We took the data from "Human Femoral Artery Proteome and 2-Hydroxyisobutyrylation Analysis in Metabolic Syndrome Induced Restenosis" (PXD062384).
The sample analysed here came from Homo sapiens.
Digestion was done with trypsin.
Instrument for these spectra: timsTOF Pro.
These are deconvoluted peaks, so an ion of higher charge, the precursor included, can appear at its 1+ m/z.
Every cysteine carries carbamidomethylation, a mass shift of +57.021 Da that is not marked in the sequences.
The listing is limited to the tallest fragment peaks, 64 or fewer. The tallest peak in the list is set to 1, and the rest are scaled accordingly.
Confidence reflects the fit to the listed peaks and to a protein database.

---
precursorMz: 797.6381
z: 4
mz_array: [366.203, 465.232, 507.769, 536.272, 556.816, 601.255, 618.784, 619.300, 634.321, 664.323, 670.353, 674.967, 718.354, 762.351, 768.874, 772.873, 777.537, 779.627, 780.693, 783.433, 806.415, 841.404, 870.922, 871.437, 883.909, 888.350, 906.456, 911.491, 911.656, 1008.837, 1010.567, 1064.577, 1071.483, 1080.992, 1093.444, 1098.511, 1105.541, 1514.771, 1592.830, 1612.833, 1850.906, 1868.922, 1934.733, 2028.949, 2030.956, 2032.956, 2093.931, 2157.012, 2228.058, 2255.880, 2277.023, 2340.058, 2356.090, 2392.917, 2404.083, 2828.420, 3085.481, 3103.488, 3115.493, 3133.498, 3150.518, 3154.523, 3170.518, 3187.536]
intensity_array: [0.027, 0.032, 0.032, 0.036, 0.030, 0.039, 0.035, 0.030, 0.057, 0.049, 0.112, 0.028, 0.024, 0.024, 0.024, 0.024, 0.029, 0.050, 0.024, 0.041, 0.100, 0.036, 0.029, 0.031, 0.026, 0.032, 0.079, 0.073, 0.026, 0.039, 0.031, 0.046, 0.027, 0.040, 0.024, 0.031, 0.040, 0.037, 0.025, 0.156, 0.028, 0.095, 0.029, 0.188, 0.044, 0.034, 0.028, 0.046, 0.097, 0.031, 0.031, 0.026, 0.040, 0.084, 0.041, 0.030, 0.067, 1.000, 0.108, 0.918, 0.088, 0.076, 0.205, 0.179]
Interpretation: EK[+162.0528]VAQLEAQCQEPCKDTVQIHDITGK (0.40); else other (0.60)
Measured neutral mass: 3186.523 Da
Assignments: 670.353 [y6+] | 718.354 [b5+] | 783.433 [y7+] | 806.415 [y14++] | 870.922 [y15++] | 911.491 [y8+] | 1010.567 [y9+] | 1080.992 [b17-NH3++] | 1105.541 [y19-H2O++] | 1514.771 [y13+] | 1850.906 [y16-H2O+] | 1868.922 [y16+] | 2028.949 [y17+] | 2157.012 [y18+] | 2228.058 [y19+] | 2277.023 [b18+] | 2340.058 [y20-NH3+] | 3187.536 [parent+]